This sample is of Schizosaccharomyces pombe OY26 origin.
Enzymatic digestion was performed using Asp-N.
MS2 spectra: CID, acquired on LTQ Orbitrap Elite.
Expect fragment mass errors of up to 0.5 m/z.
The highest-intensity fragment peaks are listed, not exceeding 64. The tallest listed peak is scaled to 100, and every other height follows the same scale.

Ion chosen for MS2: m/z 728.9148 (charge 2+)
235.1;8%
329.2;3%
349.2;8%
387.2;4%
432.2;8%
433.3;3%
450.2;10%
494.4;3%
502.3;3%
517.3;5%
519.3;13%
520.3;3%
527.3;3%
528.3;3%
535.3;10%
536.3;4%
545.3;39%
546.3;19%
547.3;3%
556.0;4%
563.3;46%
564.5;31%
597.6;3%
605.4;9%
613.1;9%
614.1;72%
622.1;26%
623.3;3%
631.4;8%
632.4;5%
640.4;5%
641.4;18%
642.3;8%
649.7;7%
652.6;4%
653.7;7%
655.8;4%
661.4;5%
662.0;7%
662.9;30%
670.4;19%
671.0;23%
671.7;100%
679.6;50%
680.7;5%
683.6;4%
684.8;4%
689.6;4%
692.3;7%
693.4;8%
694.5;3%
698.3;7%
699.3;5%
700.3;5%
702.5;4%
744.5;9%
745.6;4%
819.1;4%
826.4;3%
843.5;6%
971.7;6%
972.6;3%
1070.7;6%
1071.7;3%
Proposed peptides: {"DDRVKVIAATNRV": "confident, 99%"}
Mods: none
Chemical formula: C61H109N21O20
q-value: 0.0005
Protein: 26S proteasome regulatory subunit 6A (tbp1, O14126)
Organism: Schizosaccharomyces pombe
Observed mass: 1455.815 Da
Residues whose order the peaks leave open: D2-R3, A8-T10, N11-R12
Identified fragments:
671.7 y12^2
614.1 y11^2 or b5
670.4 b12^2
535.3 b10^2
744.5 y7
631.4 y6
971.7 y9
843.5 y8
1070.7 y10
387.2 b3
745.6 y7 13C
972.6 y9 13C
1071.7 y10 13C